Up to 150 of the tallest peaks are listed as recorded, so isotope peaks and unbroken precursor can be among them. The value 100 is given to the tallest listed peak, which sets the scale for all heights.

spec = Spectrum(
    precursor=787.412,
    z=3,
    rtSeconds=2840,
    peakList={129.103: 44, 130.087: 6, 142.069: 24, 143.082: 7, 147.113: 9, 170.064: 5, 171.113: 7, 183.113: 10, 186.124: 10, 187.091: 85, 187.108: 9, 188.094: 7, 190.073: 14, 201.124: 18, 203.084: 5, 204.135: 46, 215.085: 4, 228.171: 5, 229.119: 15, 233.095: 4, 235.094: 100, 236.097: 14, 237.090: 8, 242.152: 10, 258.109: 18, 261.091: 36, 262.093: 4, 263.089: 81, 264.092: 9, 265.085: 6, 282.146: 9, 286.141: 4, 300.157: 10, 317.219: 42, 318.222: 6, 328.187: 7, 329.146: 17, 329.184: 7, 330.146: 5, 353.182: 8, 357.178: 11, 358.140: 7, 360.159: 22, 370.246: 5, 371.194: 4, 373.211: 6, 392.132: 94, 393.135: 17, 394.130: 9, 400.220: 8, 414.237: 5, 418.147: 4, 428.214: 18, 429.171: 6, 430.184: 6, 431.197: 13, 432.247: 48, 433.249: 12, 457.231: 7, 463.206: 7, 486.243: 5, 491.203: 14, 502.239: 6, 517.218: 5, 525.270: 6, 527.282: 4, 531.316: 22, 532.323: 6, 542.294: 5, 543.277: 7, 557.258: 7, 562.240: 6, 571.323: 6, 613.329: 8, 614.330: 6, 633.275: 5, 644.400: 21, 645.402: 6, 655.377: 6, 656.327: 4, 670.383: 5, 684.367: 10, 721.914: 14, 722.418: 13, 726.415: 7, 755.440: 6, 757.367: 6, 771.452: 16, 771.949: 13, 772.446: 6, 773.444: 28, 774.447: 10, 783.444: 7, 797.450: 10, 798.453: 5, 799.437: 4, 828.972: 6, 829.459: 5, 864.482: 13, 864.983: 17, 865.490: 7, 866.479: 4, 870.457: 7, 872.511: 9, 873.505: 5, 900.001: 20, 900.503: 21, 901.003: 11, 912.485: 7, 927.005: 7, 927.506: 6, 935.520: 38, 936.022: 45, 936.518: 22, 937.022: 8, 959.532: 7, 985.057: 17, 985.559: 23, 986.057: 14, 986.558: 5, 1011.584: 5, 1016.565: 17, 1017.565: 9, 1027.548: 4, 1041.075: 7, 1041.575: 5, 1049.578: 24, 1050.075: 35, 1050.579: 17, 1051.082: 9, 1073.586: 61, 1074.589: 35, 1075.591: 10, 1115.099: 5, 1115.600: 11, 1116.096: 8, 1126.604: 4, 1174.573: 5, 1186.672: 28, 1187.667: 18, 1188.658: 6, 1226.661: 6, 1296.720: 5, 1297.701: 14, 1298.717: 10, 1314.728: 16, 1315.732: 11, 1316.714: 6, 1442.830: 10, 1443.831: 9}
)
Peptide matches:
1) MMEVAAADVKQLGGSVELVDIGK, probability 0.99
Share of listed intensity explained: 78%
Bond coverage: 21 of 22
Source protein: Cytosolic non-specific dipeptidase (CNDP2, Q96KP4)
Peak labels: 235.094: a2, 392.132: b3, 263.089: b2, 1073.586: y11, 432.247: y4, 204.135: y2, 936.022: y19^2+i, 129.103: y1-18, 317.219: y3, 935.520: y19^2, 261.091: internal ME, 1074.589: y11+i, 1050.075: y21^2+i, 1186.672: y12, 773.444: y7, 1049.578: y21^2, 985.559: y20^2+i, 531.316: y5, 936.518: y19^2+2i, 360.159: internal MEV, 900.503: y18^2+i, 644.400: y6, 900.001: y18^2, 1187.667: y12+i, 258.109: internal AAD, 201.124: internal EV-28, 1050.579: y21^2+2i, 393.135: b3+i, 985.057: y20^2, 864.983: y17^2+i, 329.146: internal AAAD, 1016.565: y10, 1314.728: y13, 771.452: y15^2, 229.119: internal EV, 986.057: y20^2+2i, 236.097: a2+i, 721.914: y14^2, 491.203: b4, 1297.701: y13-17, 864.482: y17^2, 722.418: y14^2+i, 771.949: y15^2+i, 431.197: internal MEVA, 433.249: y4+i, 1315.732: y13+i, 901.003: y18^2+2i, 357.178: internal AADV, 1115.600: y22^2+i, 1442.830: y14, 242.152: internal QL, 300.157: internal EVA, 186.124: y2-18, 1075.591: y11+2i, 774.447: y7+i, 872.511: y8, 1051.082: y21^2+3i, 1017.565: y10+i, 147.113: y1, 1443.831: y14+i, 187.108: y2-17, 282.146: internal EVA-18, 264.092: b2+i, 1116.096: y22^2+2i, 937.022: y19^2+3i, 865.490: y17^2+2i, 463.206: a4, 328.187: internal LVD, 143.082: internal AA, 457.231: internal ELVD, 927.005: y19-17^2, 171.113: internal VA, 562.240: b5, 318.222: y3+i, 645.402: y6+i, 755.440: y7-18, 927.506: y19-17^2+i, 532.323: y5+i, 828.972: y16^2, 772.446: y15^2+2i, 130.087: y1-17, 633.275: b6, 330.146: internal AAAD+i, 1174.573: b11, 228.171: internal VK, 1115.099: y22^2, 1296.720: y13-18, 414.237: y4-18, 986.558: y20^2+3i, 370.246: internal KQL, 233.095: internal ME-28, 286.141: internal ADV, 262.093: internal ME+i, 371.194: internal EVAA

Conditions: The sample was prepared from Homo sapiens. Protease used: trypsin. Ion dissociation was performed by HCD.